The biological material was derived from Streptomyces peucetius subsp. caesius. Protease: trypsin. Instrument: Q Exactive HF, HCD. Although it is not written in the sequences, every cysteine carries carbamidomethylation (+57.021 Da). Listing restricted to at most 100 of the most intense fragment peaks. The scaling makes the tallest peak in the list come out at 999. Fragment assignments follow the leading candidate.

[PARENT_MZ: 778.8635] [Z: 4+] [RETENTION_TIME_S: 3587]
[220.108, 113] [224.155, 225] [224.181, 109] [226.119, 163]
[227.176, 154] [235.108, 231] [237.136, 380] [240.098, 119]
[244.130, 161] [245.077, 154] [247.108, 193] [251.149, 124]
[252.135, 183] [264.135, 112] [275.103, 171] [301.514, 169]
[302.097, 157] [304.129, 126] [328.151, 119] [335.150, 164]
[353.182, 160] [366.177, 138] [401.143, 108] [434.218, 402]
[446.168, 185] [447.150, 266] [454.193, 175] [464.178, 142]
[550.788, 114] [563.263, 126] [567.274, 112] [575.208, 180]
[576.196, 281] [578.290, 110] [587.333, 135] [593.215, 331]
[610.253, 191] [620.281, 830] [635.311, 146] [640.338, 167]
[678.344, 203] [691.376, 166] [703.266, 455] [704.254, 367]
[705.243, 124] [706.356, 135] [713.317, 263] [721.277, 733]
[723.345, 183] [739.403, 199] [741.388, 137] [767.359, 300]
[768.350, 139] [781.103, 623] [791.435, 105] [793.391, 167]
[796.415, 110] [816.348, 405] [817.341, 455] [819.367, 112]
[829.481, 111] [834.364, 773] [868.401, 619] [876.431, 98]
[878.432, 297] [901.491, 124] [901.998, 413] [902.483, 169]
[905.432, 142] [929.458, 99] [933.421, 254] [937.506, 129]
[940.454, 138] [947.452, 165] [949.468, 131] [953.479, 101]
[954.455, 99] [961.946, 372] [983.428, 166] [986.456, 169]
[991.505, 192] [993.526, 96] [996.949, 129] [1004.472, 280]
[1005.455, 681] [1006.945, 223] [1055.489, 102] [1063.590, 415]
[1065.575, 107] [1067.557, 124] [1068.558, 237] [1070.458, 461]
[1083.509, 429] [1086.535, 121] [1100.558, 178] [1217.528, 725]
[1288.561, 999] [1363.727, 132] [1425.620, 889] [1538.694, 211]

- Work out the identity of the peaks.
  226.119 -> GVS-H2O internal | 227.176 -> II internal | 235.108 -> FS internal | 244.130 -> GVS internal | 245.077 -> DE internal | 251.149 -> LH internal | 264.135 -> a2 | 275.103 -> b2-NH3 | 302.097 -> GDE internal | 328.151 -> PTE internal | 335.150 -> y2 | 434.218 -> y3 | 446.168 -> b4-H2O | 447.150 -> b4-NH3 | 464.178 -> b4 | 563.263 -> y4 | 575.208 -> b5-H2O | 576.196 -> b5-NH3 | 578.290 -> PTELH internal | 593.215 -> b5 | 620.281 -> y5 | 703.266 -> b6-H2O | 704.254 -> b6-NH3 | 713.317 -> y12(2+) | 721.277 -> b6 | 767.359 -> y6 | 816.348 -> b7-H2O | 817.341 -> b7-NH3 | 834.364 -> b7 | 868.401 -> y7 | 933.421 -> y16(2+) | 947.452 -> b8 | 961.946 -> y17(2+) | 983.428 -> y8 | 986.456 -> b9-H2O | 996.949 -> y18-NH3(2+) | 1004.472 -> b9 | 1005.455 -> y18(2+) | 1070.458 -> y9 | 1083.509 -> y20(2+) | 1217.528 -> y10 | 1288.561 -> y11 | 1425.620 -> y12 | 1538.694 -> y13

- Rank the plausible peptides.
  QYGDEQIIGVSGPTELHAFSDTFGEVCR, 0.99

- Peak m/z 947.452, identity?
  The ion b8 gives the peak at m/z 947.452; it corresponds to the first 8 residues (QYGDEQII), charge 1+.